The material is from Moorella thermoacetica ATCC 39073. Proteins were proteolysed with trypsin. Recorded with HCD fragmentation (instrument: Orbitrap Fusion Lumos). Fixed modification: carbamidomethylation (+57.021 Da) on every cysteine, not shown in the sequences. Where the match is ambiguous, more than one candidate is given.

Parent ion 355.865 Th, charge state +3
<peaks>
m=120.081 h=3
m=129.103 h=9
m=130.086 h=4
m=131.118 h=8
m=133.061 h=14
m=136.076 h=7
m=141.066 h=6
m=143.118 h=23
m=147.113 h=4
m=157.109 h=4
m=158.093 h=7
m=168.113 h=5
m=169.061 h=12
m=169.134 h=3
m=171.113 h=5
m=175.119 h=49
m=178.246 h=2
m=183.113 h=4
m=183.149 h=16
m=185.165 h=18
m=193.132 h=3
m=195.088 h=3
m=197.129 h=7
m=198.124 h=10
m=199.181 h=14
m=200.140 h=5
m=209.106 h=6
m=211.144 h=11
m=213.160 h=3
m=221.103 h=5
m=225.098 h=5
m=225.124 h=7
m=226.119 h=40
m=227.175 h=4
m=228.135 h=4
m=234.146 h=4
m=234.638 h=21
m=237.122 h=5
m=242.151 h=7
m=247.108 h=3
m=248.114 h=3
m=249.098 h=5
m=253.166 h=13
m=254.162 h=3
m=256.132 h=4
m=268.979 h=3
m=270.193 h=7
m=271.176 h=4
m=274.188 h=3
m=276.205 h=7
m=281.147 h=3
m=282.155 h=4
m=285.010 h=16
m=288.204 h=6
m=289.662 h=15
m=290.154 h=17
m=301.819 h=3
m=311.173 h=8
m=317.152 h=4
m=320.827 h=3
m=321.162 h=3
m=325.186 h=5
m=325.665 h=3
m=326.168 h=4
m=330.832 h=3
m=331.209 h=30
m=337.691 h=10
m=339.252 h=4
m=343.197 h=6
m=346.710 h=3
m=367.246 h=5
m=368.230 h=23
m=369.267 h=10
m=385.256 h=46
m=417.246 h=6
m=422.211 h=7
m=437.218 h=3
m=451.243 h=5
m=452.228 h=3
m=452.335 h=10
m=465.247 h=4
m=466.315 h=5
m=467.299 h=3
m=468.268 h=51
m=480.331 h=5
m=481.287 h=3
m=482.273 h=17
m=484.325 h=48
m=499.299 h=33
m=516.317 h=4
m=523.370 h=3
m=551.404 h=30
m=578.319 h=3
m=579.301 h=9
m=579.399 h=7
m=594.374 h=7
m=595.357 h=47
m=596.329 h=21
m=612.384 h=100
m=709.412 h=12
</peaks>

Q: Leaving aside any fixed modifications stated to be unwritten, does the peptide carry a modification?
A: The answer is no.

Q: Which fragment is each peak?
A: y1-H2O+ at 157.109, y1-NH3+ at 158.093, b2-H2O+ at 169.061, y1+ at 175.119, internal-GGI at 228.135, y4++ at 234.638, y2+ at 274.188, y5-NH3++ at 290.154, y3+ at 331.209, y4-NH3+ at 451.243, y4+ at 468.268, y5-NH3+ at 579.301, y5+ at 596.329, y6+ at 709.412

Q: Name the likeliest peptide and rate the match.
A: EGGILQHGVR (prob. 0.99)

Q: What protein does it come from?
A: Large ribosomal subunit protein bL25 (rplY, Q2RMC2), residues 122 to 131.